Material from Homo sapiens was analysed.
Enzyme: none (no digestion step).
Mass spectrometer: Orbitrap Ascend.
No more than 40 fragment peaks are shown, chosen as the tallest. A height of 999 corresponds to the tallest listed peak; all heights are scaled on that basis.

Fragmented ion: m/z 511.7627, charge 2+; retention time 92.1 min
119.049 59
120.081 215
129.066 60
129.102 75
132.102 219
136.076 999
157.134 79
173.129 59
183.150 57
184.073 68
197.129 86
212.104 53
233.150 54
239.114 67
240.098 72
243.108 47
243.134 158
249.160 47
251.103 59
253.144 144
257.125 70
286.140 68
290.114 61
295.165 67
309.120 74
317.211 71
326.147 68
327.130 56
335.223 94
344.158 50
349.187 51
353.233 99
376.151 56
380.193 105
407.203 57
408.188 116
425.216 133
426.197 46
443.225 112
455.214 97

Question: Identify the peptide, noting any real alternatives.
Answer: QQSVIGDYL - 0.99

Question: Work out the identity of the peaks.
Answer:
imm(Y)	136.076
y(1)	132.102
b(4)-H2O	425.216
b(4)	443.225
b(2)-NH3	240.098
b(2)	257.125
b(3)-H2O	326.147
internal-IGD	286.140
b(2)-H2O	239.114
y(2)	295.165
b(3)-NH3	327.130
b(3)	344.158
b(4)-NH3	426.197

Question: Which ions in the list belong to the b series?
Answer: b2, b3 and b4.

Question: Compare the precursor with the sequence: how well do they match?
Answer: The calculated m/z equals 511.7613; accordingly, the error equals +2.8 ppm.

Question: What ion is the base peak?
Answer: The signal at m/z 136.076 is annotated imm(Y): the immonium ion of tyrosine.